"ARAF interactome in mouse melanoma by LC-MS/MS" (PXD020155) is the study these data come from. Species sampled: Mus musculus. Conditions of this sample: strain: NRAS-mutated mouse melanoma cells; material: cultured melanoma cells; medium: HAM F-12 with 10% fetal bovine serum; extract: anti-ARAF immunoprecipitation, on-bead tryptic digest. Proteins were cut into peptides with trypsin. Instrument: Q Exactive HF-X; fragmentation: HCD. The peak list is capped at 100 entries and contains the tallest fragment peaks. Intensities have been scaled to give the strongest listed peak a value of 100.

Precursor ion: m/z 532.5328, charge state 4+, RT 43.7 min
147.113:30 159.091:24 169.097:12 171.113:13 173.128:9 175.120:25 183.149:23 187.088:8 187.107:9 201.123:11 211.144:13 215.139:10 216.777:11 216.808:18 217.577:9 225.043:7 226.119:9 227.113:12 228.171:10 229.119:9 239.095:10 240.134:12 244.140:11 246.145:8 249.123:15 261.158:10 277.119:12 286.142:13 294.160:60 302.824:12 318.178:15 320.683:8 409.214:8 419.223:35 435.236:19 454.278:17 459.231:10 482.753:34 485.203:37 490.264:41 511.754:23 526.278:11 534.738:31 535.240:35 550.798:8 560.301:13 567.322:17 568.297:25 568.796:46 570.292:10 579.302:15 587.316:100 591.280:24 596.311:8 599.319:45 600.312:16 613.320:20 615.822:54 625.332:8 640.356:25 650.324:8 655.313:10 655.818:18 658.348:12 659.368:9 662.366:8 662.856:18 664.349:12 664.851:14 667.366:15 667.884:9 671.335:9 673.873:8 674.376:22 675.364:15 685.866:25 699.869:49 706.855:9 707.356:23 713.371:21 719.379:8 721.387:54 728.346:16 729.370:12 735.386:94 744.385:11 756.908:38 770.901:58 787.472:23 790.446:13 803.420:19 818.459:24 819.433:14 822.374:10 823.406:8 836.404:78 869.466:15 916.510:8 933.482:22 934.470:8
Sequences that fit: {"SRPIWYVGRDPAAAPATGNK": "near certain"}
PTMs: none
Chemical formula: C95H147N29O27
Monoisotopic mass: 2126.1021 Da
Explained intensity: 40%
Backbone bonds with an ion: 16 of 19
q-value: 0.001
Protein's organism: Mus musculus
Order taken from the database: S1-R2, G8-D10
Peak identities: y1 (147.113); y2 (261.158); y3 (318.178); y4 (419.223); y5 (490.264); y6 (587.316); y6^2 (294.160); y7 (658.348); y13^2 (613.320); y13^3 (409.214); y14^2 (662.856); y15^2 (744.385); y17^3 (596.311); b2 (244.140); b4 (454.278); b5 (640.356); b5^2 (320.683); b6 (803.420); b10^2 (615.822); b11^2 (664.349); b12^2 (699.869); b13^2 (735.386); b14^2 (770.901); b15^2 (819.433); y18-H2O^2 (933.482); b2-NH3 (227.113); int(PAA) (240.134); Imm-W (159.091); b11^2 13C (664.851)